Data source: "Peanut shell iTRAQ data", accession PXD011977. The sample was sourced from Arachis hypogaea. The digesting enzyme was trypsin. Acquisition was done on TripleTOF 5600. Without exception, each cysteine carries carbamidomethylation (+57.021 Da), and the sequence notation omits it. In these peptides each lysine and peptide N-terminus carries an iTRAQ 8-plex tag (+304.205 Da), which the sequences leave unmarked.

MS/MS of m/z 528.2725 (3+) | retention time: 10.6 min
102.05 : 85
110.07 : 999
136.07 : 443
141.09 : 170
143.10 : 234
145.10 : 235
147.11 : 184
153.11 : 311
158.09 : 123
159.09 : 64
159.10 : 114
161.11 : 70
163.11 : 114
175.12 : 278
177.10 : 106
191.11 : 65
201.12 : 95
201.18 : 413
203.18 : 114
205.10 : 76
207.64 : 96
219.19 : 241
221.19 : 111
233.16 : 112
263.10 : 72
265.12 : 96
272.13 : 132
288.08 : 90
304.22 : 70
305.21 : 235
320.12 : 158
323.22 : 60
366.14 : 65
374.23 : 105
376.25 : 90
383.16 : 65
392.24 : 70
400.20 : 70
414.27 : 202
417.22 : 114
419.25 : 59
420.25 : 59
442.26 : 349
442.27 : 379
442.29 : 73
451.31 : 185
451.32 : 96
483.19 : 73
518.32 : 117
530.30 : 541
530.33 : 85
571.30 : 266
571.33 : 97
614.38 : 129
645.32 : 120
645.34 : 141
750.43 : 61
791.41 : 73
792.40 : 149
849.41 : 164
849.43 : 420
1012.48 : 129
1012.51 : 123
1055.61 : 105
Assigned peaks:
| m/z | ion |
|---|---|
| 175.12 | y1 |
| 417.22 | y3 |
| 530.30 | y4 |
| 645.32 | y5 |
| 792.40 | y6 |
| 849.43 | y7 |
| 1012.48 | y8 |
| 442.27 | b1 |
| 571.30 | b2 |
| 791.41 | b4 |
| 158.09 | y1-NH3 |
| 272.13 | y2-NH3 |
| 400.20 | y3-NH3 |
| 414.27 | a1 |
| 177.10 | GF-CO internal |
| 205.10 | GF internal |
| 263.10 | FD internal |
| 320.12 | GFD internal |
| 483.19 | YGFD internal |
| 102.05 | imm E |
| 110.07 | imm H |
| 136.07 | imm Y |
| 305.21 | whole tag |
Putative peptide: HEYGFDLQNR
Probability correct: 0.99
Modified residues: only the fixed ones
Theoretical neutral mass: 1581.7843 Da
Error: +7.2 ppm
Matched intensity: 50%
Cleavages seen: 8 of 9
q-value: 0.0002
Precursor neutral mass: 1581.796 Da
Residues the ladder does not order: Q8-N9